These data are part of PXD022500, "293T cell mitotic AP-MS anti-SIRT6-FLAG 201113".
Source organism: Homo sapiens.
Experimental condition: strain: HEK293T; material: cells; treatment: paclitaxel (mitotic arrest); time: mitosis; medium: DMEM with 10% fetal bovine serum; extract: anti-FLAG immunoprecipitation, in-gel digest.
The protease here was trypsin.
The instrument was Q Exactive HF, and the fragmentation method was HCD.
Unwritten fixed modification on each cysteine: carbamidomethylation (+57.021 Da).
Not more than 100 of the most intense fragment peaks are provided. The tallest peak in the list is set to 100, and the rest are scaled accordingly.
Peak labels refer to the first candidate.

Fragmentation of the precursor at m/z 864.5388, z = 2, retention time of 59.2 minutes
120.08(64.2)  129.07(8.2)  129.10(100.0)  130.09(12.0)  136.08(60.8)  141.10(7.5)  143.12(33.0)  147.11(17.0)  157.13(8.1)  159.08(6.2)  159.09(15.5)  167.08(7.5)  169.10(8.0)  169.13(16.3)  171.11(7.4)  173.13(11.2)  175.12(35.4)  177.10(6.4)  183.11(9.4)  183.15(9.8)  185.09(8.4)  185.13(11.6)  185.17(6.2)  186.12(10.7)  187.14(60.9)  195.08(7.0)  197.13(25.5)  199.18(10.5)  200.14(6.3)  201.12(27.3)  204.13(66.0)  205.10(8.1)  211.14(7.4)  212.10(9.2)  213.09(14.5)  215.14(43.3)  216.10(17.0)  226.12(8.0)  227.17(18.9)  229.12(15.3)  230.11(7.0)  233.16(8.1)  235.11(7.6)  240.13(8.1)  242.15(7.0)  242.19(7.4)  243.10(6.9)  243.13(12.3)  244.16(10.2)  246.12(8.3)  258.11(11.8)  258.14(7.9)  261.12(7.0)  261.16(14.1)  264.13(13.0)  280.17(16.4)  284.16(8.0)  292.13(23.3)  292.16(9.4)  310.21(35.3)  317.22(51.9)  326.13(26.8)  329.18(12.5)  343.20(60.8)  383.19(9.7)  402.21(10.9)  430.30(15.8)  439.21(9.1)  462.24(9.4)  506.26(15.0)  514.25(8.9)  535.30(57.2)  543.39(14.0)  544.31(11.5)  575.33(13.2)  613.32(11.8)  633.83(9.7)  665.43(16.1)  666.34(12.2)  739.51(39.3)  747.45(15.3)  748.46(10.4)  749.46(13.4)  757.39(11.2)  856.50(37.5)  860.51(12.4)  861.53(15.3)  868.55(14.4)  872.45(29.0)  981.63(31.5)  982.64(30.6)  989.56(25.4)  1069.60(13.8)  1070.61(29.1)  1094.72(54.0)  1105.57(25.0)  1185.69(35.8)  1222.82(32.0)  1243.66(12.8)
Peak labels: 147.11 [y1], 204.13 [y2], 317.22 [y3], 430.30 [y4], 543.39 [y5], 739.51 [y7], 868.55 [y8], 981.63 [y9], 1094.72 [y10], 1222.82 [y11], 215.14 [b2], 343.20 [b3], 506.26 [b4], 747.45 [b6], 989.56 [b8], 1185.69 [b10], 129.10 [y1-H2O], 130.09 [y1-NH3], 186.12 [y2-H2O], 748.46 [y13-H2O++], 197.13 [b2-H2O], 1069.60 [b9-NH3], 535.30 [b9-NH3++], 187.14 [a2], 143.12 [internal LG-CO], 171.11 [internal LG], 199.18 [internal LL-CO], 227.17 [internal LL], 242.15 [internal LQ], 242.19 [internal KL], 243.13 [internal LE], 264.13 [internal QY-CO], 292.13 [internal QY], 292.16 [internal YK], 310.21 [internal PVL], 136.08 [imm. Y]
Top candidate: TLQYKLLEPVLLLGK - very high
Calculated mass: 1727.0597 Da
Precursor mass error: +1.9 ppm
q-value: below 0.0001
Protein: Small ribosomal subunit protein uS9 (RPS16, P62249)
Organism: Homo sapiens
Measured neutral mass: 1727.063 Da
Order taken from the database: T1-L2, P9-V10